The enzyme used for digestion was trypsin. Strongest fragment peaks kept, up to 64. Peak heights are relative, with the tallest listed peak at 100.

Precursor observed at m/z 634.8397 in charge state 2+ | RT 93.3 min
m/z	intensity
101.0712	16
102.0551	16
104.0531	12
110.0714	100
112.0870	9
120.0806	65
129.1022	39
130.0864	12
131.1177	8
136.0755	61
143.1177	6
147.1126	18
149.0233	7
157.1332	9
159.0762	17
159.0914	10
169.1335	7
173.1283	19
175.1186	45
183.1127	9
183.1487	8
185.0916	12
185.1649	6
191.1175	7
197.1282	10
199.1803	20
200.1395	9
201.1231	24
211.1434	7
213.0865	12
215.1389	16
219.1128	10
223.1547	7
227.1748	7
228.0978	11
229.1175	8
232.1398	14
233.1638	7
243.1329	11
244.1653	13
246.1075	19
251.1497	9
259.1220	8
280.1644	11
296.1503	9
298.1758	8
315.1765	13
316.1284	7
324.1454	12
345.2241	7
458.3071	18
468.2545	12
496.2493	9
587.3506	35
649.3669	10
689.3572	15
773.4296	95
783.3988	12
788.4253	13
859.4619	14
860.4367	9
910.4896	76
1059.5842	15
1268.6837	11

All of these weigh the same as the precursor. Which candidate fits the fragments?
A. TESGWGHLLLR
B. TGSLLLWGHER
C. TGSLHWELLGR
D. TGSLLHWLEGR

Selected: C, TGSLHWELLGR. Count of matched b and y ions: 1 for A, 4 for B, 10 for C and 5 for D.

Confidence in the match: very high
Ions assigned: imm H (110.0714), y6 (773.4296), y7 (910.4896), y1 (175.1186), y5 (587.3506), b3 (246.1075), y4 (458.3071), b2 (159.0762), imm E (102.0551), y2 (232.1398), a5 (468.2545), b3-H2O (228.0978), imm W (159.0914), b5 (496.2493), imm R-NH3 (112.0870), y3 (345.2241)
Likely co-fragmented peptide: LPSIAVINTEGR (2+, m/z 635.36): b2 (211.1434), b3 (298.1758), y6 (689.3572), y7 (788.4253), y8 (859.4619), y10 (1059.5842)